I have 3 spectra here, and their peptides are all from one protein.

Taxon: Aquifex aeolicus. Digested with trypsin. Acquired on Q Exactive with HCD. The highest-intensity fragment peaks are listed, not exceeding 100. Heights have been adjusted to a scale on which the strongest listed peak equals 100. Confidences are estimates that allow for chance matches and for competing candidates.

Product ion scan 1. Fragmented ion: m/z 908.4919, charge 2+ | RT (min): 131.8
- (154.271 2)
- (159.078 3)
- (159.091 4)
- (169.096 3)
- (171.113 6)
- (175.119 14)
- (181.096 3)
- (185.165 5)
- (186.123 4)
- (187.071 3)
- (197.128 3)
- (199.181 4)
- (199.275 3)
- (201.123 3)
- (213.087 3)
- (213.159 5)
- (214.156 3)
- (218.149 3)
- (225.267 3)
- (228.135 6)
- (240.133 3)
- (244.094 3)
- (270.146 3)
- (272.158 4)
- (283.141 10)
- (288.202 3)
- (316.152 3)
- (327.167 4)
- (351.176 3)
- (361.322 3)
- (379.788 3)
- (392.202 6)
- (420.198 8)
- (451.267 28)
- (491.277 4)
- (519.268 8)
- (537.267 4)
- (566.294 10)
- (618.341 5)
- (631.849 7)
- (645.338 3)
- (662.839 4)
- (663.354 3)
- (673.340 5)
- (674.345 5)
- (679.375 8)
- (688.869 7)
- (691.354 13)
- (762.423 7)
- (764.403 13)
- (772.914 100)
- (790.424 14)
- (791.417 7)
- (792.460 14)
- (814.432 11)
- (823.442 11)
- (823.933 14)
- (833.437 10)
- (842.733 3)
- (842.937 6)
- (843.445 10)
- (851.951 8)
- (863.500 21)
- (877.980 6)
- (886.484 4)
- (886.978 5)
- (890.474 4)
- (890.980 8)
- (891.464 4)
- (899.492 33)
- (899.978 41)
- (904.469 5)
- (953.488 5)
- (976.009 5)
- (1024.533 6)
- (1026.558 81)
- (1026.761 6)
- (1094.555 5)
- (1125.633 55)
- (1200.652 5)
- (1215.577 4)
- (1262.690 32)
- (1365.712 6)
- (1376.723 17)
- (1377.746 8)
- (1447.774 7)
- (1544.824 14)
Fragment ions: [(175.12, "y1 +R"), (288.20, "y2 +L"), (451.27, "y3 +Y"), (566.29, "y4 +D"), (679.38, "y5 +L"), (792.46, "y6 +L"), (863.50, "y7 +A"), (1026.56, "y8 +Y"), (1125.63, "y9 +V"), (1262.69, "y10 +H"), (631.85, "y10++"), (1376.72, "y11 +N"), (688.87, "y11++"), (1447.77, "y12 +A"), (1544.82, "y13 +P"), (772.91, "y13++"), (823.44, "y14++ +T"), (851.95, "y15++ +G"), (171.11, "b2 +IG"), (272.16, "b3 +T"), (691.35, "b7"), (790.42, "b8 +V"), (953.49, "b9 +Y"), (1024.53, "b10 +A"), (1365.71, "b13 +LLD"), (764.40, "y13-NH3++"), (814.43, "y14-H2O++"), (842.94, "y15-H2O++"), (843.45, "y15-NH3++"), (537.27, "b6-NH3"), (673.34, "b7-H2O"), (663.35, "a7"), (762.42, "a8"), (899.49, "precursor-H2O++"), (899.98, "precursor-NH3++"), (159.08, "int(GT)"), (169.10, "int(PA)"), (270.15, "int(TPA)"), (283.14, "int(PAN)"), (327.17, "int(GTPA)"), (351.18, "int(NHV)"), (420.20, "int(PANH)"), (519.27, "int(PANHV)")]
Putative IDs:
1. IGTPANHVYALLDYLR (prob. 0.99)

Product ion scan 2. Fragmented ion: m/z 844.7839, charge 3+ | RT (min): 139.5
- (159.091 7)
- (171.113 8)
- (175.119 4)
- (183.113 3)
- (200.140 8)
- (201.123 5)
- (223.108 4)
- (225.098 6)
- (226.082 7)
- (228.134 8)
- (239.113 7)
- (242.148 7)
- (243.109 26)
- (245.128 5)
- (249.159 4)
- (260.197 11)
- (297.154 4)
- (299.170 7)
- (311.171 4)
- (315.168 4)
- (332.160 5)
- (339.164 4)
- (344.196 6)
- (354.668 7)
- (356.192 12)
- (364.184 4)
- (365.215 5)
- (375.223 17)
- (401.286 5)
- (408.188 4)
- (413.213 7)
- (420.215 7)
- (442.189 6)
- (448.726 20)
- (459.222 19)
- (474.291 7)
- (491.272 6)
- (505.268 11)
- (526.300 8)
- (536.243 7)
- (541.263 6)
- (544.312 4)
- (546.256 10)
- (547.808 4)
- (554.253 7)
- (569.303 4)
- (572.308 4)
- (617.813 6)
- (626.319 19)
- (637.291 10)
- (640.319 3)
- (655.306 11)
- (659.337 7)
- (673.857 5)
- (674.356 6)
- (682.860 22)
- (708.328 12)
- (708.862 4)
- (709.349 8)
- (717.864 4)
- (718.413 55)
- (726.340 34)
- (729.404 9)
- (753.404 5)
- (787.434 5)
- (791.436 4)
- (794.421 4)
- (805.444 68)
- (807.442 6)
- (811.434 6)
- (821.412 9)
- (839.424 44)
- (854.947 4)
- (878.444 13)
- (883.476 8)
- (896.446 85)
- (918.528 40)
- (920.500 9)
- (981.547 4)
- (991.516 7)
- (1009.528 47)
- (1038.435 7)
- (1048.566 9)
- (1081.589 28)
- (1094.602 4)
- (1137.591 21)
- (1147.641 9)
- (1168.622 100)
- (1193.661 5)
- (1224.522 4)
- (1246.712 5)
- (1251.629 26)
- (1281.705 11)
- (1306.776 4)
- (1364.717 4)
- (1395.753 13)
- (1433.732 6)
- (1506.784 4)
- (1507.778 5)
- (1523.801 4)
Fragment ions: [(260.20, "y2 +LK"), (375.22, "y3 +D"), (474.29, "y4 +V"), (718.41, "y6 +PF"), (805.44, "y7 +S"), (918.53, "y8 +I"), (1081.59, "y9 +Y"), (1168.62, "y10 +S"), (1281.71, "y11 +I"), (1395.75, "y12 +N"), (1523.80, "y13 +Q"), (239.11, "b2 +HT"), (554.25, "b5 +DSL"), (655.31, "b6 +T"), (726.34, "b7 +A"), (839.42, "b8 +L"), (420.22, "b8++"), (896.45, "b9 +G"), (448.73, "b9++"), (1009.53, "b10 +I"), (505.27, "b10++"), (1137.59, "b11 +Q"), (569.30, "b11++"), (1251.63, "b12 +N"), (626.32, "b12++"), (1364.72, "b13 +I"), (682.86, "b13++"), (787.43, "y7-H2O"), (1506.78, "y13-NH3"), (753.40, "y13-H2O++"), (536.24, "b5-H2O"), (637.29, "b6-H2O"), (708.33, "b7-H2O"), (354.67, "b7-H2O++"), (821.41, "b8-H2O"), (991.52, "b10-H2O"), (673.86, "b13-H2O++"), (1433.73, "b14-H2O"), (717.86, "b14-NH3++"), (811.43, "a8"), (171.11, "int(LG)"), (183.11, "int(SL-H2O)"), (200.14, "int(NI-CO)"), (201.12, "int(SL)"), (228.13, "int(NI)"), (242.15, "int(IQ)"), (243.11, "int(QN)"), (245.13, "int(PF)"), (297.15, "int(NIS-H2O)"), (299.17, "int(GIQ)"), (315.17, "int(NIS)"), (332.16, "int(SPF)"), (344.20, "int(PFV)"), (356.19, "int(IQN)"), (364.18, "int(ISY)"), (413.21, "int(GIQN)"), (459.22, "int(PFVD)"), (572.31, "int(PFVDL)"), (674.36, "b13-H2O++ isotope"), (1507.78, "y13-NH3 isotope")]
Putative IDs:
1. HTDSLTALGIQNISYISPFVDLK (prob. 0.99)

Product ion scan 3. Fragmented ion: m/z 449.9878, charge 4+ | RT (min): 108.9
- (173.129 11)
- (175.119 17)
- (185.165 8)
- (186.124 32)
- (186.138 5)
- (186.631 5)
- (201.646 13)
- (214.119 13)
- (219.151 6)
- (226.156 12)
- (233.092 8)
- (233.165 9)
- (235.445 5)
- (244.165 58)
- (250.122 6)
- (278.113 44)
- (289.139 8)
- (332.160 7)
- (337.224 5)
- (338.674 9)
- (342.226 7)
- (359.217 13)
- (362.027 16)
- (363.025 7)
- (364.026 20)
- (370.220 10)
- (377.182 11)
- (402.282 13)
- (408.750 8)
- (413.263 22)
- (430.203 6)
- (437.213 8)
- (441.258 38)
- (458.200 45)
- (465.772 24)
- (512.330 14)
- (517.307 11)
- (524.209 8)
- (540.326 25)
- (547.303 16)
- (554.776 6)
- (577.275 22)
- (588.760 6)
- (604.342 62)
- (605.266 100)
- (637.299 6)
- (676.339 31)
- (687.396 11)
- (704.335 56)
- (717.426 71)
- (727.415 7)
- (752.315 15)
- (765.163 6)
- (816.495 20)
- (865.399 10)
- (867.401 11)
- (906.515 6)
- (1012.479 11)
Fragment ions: [(175.12, "y1 +R"), (402.28, "y3 +VK"), (201.65, "y3++"), (517.31, "y4 +D"), (604.34, "y5 +S"), (717.43, "y6 +L"), (359.22, "y6++"), (816.50, "y7 +V"), (408.75, "y7++"), (465.77, "y8++ +N"), (547.30, "y9++ +Y"), (458.20, "b4"), (605.27, "b5 +F"), (704.34, "b6 +V"), (867.40, "b7 +Y"), (430.20, "a4"), (577.28, "a5"), (676.34, "a6"), (186.12, "int(NV-CO)"), (214.12, "int(NV)"), (278.11, "int(YN)"), (377.18, "int(VYN)")]
Putative IDs:
1. DRGEFVYNVLSDVKR (prob. 0.99)

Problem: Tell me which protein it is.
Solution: Uncharacterized protein aq_271 (aq_271, O66628).

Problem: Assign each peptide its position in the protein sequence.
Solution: IGTPANHVYALLDYLR (11-26), HTDSLTALGIQNISYISPFVDLK (118-140), DRGEFVYNVLSDVKR (378-392).

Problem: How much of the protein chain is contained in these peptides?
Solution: Sequence coverage is 13% (54 of 403 residues).